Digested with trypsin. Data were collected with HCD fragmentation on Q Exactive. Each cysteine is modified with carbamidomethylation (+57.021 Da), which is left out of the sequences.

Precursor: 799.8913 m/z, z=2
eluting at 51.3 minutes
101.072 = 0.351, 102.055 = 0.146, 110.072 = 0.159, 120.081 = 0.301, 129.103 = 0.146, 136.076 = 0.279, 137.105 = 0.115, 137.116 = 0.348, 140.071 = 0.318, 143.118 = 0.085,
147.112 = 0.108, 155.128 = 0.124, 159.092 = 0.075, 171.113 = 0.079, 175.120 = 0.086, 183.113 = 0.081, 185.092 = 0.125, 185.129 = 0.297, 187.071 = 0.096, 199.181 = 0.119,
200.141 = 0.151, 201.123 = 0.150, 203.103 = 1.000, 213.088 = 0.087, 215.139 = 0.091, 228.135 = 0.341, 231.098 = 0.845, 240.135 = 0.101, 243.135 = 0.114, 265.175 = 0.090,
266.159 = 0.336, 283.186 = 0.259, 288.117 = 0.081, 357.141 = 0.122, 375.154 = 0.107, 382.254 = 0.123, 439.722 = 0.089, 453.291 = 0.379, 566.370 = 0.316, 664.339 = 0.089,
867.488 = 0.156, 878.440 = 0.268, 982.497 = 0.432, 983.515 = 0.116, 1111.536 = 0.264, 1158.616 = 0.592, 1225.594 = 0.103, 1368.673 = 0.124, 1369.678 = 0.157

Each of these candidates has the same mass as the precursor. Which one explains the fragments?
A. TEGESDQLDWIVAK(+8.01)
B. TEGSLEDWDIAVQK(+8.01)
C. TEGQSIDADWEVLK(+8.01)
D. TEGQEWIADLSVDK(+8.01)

TEGSLEDWDIAVQK(+8.01), option B. How many b and y ions match? 4 for A, 12 for B, 4 for C and 4 for D.

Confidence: 0.90
Annotated peaks: 155.128 y_1, 283.186 y_2, 382.254 y_3, 453.291 y_4, 566.370 y_5, 867.488 y_7, 982.497 y_8, 1111.536 y_9, 1368.673 y_12, 231.098 b_2, 288.117 b_3, 375.154 b_4, 137.116 y_1-H2O, 265.175 y_2-H2O, 266.159 y_2-NH3, 213.088 b_2-H2O, 357.141 b_4-H2O, 203.103 a_2, 143.118 int(AV-CO), 171.113 int(AV), 183.113 int(SL-H2O), 185.129 int(IA), 187.071 int(EG), 200.141 int(VQ-CO), 201.123 int(SL), 215.139 int(LE-CO), 228.135 int(VQ), 243.135 int(LE), 101.072 Q immonium, 102.055 E immonium, 159.092 W immonium, 1369.678 y_12 isotope